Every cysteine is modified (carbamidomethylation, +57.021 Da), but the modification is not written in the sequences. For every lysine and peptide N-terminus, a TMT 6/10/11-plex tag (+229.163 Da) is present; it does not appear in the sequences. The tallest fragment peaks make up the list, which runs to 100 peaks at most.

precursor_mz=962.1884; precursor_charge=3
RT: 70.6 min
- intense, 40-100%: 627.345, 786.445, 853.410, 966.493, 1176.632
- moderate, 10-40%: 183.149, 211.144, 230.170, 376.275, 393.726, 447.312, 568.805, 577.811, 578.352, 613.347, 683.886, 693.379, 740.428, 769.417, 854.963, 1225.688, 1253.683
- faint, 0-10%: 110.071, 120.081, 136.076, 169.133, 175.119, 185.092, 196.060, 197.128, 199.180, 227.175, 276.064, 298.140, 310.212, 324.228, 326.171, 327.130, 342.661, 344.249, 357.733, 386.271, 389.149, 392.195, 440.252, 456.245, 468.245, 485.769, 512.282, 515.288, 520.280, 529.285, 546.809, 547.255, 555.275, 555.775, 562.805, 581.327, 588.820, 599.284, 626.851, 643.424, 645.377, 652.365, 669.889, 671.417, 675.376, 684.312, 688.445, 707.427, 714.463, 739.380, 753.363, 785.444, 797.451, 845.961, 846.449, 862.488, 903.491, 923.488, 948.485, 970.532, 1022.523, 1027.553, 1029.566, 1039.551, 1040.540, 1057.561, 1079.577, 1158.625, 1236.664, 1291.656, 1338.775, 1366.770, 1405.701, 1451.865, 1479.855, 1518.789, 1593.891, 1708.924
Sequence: RWVDPSSPVLLNDPILCDMAK (near certain)
Modifications: only the fixed ones | Molecular formula: C123[13C]8H212N30[15N]2O36S2 | Precursor mass error: +1.4 ppm | Bond coverage: 18 of 20 | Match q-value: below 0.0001 | Protein match: Aldo-keto reductase family 1, member C19 (Akr1c19, G3X9Y6) | Position in protein: 226-246 | Neutral mass: 2883.543 Da | Residues whose order the peaks leave open: W2-V3, P5-S6
Assignments:
mz,ion
169.13,internal PV-CO
183.15,internal PI-CO
185.09,internal PS
197.13,internal PV
199.18,internal LL-CO
211.14,internal PI
227.18,internal LL
230.17,whole tag
276.06,internal CD
310.21,internal PVL
324.23,internal PIL
326.17,internal DPI
327.13,internal NDP
376.28,y(1)
386.27,b(1)
389.15,internal LCD
393.73,b(4)^2
447.31,y(2)
456.25,internal LLND
468.25,internal PSSPV
485.77,b(6)^2
520.28,b(7)-H2O^2
529.29,b(7)^2
568.81,b(8)-H2O^2
577.81,b(8)^2
578.35,y(3)
581.33,internal PSSPVL
588.82,y(8)^2
599.28,internal PILCD
627.35,b(9)^2
643.42,a(3)
652.37,internal PVLLND
671.42,b(3)
683.89,b(10)^2
693.38,y(4)
740.43,b(11)^2
769.42,b(4)-NH3
786.45,b(4)
797.45,b(12)^2
845.96,b(13)-H2O^2
846.45,b(13)-NH3^2
853.41,y(5)
854.96,b(13)^2
903.49,b(14)^2
948.49,y(6)-H2O
966.49,y(6)
970.53,b(6)
1029.57,a(7)
1039.55,b(7)-H2O
1040.54,b(7)-NH3
1057.56,b(7)
1079.58,y(7)
1158.63,y(8)-H2O
1176.63,y(8)
1225.69,a(9)
1236.66,b(9)-NH3
1253.68,b(9)
1291.66,y(9)
1338.78,a(10)
1366.77,b(10)
1405.70,y(10)
1479.86,b(11)
1518.79,y(11)
1593.89,b(12)
1708.92,b(13)

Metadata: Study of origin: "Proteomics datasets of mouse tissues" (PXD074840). Sample organism: Mus musculus. Sample conditions: strain: C57BL/6N; sex: male and female mixed in TMT set. Protease: trypsin. Acquisition: HCD on Orbitrap Exploris 240.